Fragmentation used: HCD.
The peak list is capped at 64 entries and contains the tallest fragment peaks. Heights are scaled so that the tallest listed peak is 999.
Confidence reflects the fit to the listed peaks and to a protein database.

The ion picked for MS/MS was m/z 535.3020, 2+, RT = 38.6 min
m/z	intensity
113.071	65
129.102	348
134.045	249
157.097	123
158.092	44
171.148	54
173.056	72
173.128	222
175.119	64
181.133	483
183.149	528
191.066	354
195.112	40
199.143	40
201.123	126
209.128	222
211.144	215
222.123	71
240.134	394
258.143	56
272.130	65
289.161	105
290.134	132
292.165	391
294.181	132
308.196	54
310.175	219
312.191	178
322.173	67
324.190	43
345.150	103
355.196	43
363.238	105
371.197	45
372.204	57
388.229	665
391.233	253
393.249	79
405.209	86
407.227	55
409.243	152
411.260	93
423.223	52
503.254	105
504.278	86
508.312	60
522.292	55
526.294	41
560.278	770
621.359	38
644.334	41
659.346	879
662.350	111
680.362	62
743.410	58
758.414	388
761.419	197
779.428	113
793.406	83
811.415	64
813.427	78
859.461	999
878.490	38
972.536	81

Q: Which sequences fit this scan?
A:
1) PITVVGDVGGR (confidence 99%)

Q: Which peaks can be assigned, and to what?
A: 129.10 int. VG-CO | 157.10 int. VG | 158.09 y_1-NH3+ | 171.15 int. VV-CO | 173.06 int. GD | 173.13 int. TV-CO | 175.12 y_1+ | 183.15 a_2+ | 199.14 int. VV | 201.12 int. TV | 211.14 b_2+ | 289.16 y_3+ | 294.18 b_3-H2O+ | 312.19 b_3+ | 388.23 y_4+ | 393.25 b_4-H2O+ | 411.26 b_4+ | 503.25 y_5+ | 526.29 precursor-H2O++ | 560.28 y_6+ | 659.35 y_7+ | 758.41 y_8+ | 859.46 y_9+

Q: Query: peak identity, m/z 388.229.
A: Assignment for m/z 388.229: y_4+, i.e. the last 4 residues (VGGR), charge 1+.

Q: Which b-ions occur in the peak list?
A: b2, b3 and b4.